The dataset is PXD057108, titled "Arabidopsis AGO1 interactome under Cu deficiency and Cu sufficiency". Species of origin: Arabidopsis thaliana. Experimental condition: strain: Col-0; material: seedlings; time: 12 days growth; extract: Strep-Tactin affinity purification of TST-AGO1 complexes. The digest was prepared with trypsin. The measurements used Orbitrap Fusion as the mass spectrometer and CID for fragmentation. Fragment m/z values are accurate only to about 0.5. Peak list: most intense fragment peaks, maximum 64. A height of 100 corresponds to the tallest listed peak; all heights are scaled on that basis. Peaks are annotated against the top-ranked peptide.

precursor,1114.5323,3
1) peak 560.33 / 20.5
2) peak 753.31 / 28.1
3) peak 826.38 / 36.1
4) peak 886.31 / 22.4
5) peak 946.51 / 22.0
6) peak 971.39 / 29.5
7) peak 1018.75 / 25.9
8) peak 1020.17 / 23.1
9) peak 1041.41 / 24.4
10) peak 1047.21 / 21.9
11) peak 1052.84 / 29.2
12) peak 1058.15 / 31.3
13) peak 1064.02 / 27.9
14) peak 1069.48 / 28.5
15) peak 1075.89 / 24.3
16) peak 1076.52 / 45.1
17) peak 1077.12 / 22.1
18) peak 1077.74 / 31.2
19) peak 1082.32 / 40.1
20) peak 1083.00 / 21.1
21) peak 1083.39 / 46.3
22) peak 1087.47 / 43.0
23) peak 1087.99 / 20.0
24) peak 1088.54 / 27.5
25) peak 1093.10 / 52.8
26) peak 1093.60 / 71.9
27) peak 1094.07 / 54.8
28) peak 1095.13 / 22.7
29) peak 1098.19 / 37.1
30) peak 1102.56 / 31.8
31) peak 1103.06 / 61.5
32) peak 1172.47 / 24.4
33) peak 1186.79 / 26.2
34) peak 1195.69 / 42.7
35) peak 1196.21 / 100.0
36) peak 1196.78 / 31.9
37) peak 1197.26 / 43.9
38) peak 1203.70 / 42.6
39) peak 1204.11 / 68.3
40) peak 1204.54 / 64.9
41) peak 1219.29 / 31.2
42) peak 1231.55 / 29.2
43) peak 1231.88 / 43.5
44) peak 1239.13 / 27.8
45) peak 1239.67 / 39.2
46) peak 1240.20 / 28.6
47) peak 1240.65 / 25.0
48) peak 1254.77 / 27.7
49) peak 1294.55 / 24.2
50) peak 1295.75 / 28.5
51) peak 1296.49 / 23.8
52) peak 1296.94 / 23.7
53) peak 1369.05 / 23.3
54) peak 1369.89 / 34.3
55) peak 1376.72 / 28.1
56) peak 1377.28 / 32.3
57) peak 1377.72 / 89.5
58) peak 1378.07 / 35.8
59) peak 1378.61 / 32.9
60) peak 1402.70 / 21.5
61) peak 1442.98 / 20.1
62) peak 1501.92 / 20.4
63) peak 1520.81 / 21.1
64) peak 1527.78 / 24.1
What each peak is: y12 = 1402.70 | y13 +V = 1501.92 | y20++ = 1082.32 | y22++ +PM(ox) = 1204.11 | y23++ +A = 1239.67 | y25++ +FQ = 1377.28 | b23++ = 1195.69 | b23-H2O++ = 1186.79 | y28++ or b29++ = 1527.78
Proposed peptide: GMVDSVFQAPM(ox)GTGTHHAVLSSYEYVSQ(deam)GLR, 0.20; GM(ox)VDSVFQAPMGTGTHHAVLSSYEYVSQ(deam)GLR, 0.10
These differ only in where the modification sits.
Neutral mass: 3340.575 Da